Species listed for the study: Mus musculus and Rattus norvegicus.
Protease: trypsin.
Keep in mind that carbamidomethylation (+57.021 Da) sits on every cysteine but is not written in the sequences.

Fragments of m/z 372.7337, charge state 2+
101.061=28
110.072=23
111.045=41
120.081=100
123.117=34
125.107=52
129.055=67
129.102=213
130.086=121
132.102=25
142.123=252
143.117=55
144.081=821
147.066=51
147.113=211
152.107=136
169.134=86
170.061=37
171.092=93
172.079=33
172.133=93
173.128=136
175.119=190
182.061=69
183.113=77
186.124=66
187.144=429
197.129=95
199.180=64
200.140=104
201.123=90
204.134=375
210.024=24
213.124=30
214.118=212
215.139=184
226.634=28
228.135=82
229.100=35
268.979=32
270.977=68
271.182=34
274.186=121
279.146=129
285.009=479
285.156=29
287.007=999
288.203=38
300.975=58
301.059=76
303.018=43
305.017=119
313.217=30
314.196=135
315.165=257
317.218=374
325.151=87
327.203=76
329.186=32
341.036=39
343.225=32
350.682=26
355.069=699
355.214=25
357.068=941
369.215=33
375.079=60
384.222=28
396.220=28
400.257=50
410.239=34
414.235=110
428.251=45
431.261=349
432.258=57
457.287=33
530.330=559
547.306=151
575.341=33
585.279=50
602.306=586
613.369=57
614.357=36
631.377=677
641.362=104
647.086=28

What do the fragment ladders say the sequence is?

The precursor sits at m/z 372.7337 with charge 2+, so the neutral mass is 743.453 Da.

Starting from water plus a proton (19.018), the y series reads from the C-terminus:
y1 147.113: +128.095 = K
y2 204.134: +57.021 = G
y3 317.218: +113.084 = L/I
y4 431.261: +114.043 = N
y5 530.330: +99.069 = V
y6 631.377: +101.047 = T
From the last y ion to the intact peptide (MH+): 113.08 = L/I

b series read N-terminus first; origin at a proton (1.007):
b2 215.139: +214.132 = a gap (could be L/I + T, in either order)
b4 428.251: +213.112 = a gap (could be G + R, or N + V, in either order)
End of the b ladder to MH+ - H2O: 298.20 = an open gap

LTVNLGK is the matched peptide, and its calculated mass is 743.454 Da. These steps cannot tell L from I.

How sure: confident
Fragment ions:
y1-H2O	129.102
y1-NH3	130.086
y1	147.113
y2-H2O	186.124
a2	187.144
b2-H2O	197.129
y2	204.134
b2	215.139
NLG internal	285.156
TVN internal	315.165
y3	317.218
VNL internal	327.203
VNLG internal	384.222
a4	400.257
b4-H2O	410.239
y4-NH3	414.235
b4	428.251
y4	431.261
y5	530.330
y6-H2O	613.369
y6	631.377